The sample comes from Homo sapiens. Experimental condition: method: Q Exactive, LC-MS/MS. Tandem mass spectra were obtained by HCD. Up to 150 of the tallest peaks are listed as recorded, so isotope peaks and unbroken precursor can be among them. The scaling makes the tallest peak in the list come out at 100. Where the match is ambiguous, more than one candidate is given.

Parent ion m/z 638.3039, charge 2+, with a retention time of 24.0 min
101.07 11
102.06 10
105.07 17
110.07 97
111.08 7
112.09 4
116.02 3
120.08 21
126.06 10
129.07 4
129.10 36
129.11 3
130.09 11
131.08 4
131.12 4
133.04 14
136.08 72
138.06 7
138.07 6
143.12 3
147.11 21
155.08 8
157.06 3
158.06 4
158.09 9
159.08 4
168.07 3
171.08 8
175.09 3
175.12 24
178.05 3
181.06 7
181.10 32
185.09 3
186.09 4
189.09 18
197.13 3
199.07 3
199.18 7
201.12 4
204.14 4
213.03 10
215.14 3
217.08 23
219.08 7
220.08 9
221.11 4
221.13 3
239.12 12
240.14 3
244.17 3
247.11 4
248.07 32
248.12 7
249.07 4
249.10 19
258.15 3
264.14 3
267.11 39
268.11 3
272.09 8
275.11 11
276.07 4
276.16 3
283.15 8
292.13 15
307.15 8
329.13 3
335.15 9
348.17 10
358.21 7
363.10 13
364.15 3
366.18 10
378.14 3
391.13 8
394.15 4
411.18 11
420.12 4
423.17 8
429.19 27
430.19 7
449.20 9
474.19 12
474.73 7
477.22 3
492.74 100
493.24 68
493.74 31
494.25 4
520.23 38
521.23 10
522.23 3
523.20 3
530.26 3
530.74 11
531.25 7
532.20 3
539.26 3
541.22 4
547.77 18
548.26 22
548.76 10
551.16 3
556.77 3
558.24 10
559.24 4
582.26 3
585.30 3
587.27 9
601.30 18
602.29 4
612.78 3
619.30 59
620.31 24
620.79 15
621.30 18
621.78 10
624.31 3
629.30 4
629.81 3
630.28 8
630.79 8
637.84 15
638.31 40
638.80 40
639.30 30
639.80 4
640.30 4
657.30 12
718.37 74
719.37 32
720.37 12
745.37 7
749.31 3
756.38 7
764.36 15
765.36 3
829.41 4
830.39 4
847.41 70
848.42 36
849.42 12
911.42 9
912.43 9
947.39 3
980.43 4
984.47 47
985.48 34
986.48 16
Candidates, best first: {"YQHQ(+0.98)VVANC(+57.02)R": "almost certain, 99%"}
PTMs: deamidation on Q4 and carbamidomethylation on C9 | Backbone bonds with an ion: 9 of 9 | Protein match: Serine hydroxymethyltransferase, cytosolic (SHMT1, P34896) | Position in protein: 327-336 | Organism: Homo sapiens | Residues whose order the peaks leave open: none
Fragment ions: {"101.07": "Imm-Q", "110.07": "Imm-H", "111.08": "Imm-H+i", "112.09": "Imm-R-NH3", "133.04": "Imm-C(cam)", "136.08": "Imm-Y", "158.09": "y1-NH3", "175.12": "y1", "186.09": "internal AN", "239.12": "internal HQ(+0.98)-CO", "264.14": "a2", "267.11": "internal HQ(+0.98)", "268.11": "internal HQ(+0.98)+i", "275.11": "b2-NH3", "292.13": "b2", "335.15": "y2", "366.18": "internal HQ(+0.98)V", "411.18": "b3-H2O", "429.19": "b3", "430.19": "b3+i", "449.20": "y3", "492.74": "y8^2", "493.24": "y8^2+i", "493.74": "y8^2+2i", "494.25": "y8^2+3i", "520.23": "y4", "521.23": "y4+i", "556.77": "y9^2", "558.24": "b4", "559.24": "b4+i", "619.30": "y5", "620.31": "y5+i", "629.30": "precursor-H2O^2", "629.81": "precursor-H2O^2+i", "657.30": "b5", "718.37": "y6", "719.37": "y6+i", "756.38": "b6", "830.39": "y7-NH3", "847.41": "y7", "848.42": "y7+i", "849.42": "y7+2i", "984.47": "y8", "985.48": "y8+i", "986.48": "y8+2i"}